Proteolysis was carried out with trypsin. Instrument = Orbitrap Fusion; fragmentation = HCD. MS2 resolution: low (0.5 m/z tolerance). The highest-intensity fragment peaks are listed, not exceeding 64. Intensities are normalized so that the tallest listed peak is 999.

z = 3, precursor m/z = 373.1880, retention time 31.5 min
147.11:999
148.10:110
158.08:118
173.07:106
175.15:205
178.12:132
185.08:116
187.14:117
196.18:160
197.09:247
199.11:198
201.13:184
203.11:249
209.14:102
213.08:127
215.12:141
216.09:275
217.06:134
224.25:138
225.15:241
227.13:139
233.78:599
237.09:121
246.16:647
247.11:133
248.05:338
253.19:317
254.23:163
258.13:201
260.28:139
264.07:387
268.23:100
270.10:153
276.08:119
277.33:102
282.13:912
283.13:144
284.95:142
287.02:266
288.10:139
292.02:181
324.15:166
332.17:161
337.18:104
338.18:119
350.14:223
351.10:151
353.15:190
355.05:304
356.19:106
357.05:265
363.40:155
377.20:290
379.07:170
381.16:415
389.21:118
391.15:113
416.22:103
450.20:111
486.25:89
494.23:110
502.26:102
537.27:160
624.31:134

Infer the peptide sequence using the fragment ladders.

A neutral mass of 1116.542 Da follows from the precursor at m/z 373.1880 with charge 3+.

y ladder, read from the C-terminal end, beginning with water plus a proton (19.018):
y1 147.11: +128.09 = K/Q
y2 246.16: +99.05 = V
y3 377.20: +131.04 = M
y4 537.27: +160.07 = C(+57.02)
y5 624.31: +87.04 = S
Spacing between the final y ion and MH+: 493.24 = a gap, left open

In the b series, reading runs from the N-terminus and begins at a proton (1.007):
b? 282.13: +281.12 = a gap, left open
b? 381.16: +99.03 = V
b? 494.23: +113.07 = L/I

Putting the steps together: <gap 281.12>VLSC[Carbamidomethyl]MV(K/Q). This is not a full sequence. Each L may be isoleucine.

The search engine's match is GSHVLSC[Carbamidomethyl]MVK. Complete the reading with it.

281.12: GSH, 281.112 by calculation
The whole peptide comes to 1116.542 Da, against 1116.542 measured.

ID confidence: very strong, 99%
Matched peaks: {"147.11": "y1", "246.16": "y2", "248.05": "b5^2", "264.07": "b3-18", "282.13": "b3", "377.20": "y3", "381.16": "b4", "486.25": "b9^2", "494.23": "b5", "537.27": "y4", "624.31": "y5"}